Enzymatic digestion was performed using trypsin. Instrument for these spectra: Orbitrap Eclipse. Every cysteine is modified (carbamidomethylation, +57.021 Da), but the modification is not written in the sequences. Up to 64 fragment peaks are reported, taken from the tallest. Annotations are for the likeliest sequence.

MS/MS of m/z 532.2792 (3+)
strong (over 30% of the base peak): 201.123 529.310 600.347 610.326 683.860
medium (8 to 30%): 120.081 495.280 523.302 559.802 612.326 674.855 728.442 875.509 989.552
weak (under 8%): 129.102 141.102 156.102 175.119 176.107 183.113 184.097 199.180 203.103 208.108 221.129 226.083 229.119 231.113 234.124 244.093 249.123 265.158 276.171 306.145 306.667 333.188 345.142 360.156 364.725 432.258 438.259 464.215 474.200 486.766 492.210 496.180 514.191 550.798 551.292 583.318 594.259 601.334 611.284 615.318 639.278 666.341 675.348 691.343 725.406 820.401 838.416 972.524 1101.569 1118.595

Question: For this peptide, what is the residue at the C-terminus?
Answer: R (arginine).

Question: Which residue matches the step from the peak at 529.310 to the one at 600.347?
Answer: Observed 71.037, residue mass 71.037, matched to alanine (A).

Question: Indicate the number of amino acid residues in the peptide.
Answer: The peptide has 14 residues.

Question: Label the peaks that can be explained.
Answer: y1+ (175.12), y3+ (333.19), y4+ (432.26), y5+ (529.31), y5++ (265.16), y6+ (600.35), y7+ (728.44), y7++ (364.73), y8+ (875.51), y8++ (438.26), y9+ (989.55), y9++ (495.28), y10+ (1118.60), y10++ (559.80), y11++ (610.33), y12++ (683.86), b2+ (229.12), y6-NH3+ (583.32), y9-NH3+ (972.52), y9-NH3++ (486.77), y10-NH3+ (1101.57), y10-H2O++ (550.80), y10-NH3++ (551.29), y12-H2O++ (674.86), b12-H2O++ (666.34), a2+ (201.12), int. FT-CO (221.13), int. EN-H2O (226.08), int. FT-H2O (231.11), int. EN (244.09), int. FT (249.12), int. FK (276.17), int. TEN (345.14), int. FTEN (492.21), immonium F (120.08)

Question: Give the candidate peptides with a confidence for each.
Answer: DIFTENFKAPVSAR 99%

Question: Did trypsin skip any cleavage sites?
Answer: 1: after K8.

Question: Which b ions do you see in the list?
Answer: b2.

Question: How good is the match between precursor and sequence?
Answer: m/z (calc) = 532.2790; error = +0.4 ppm.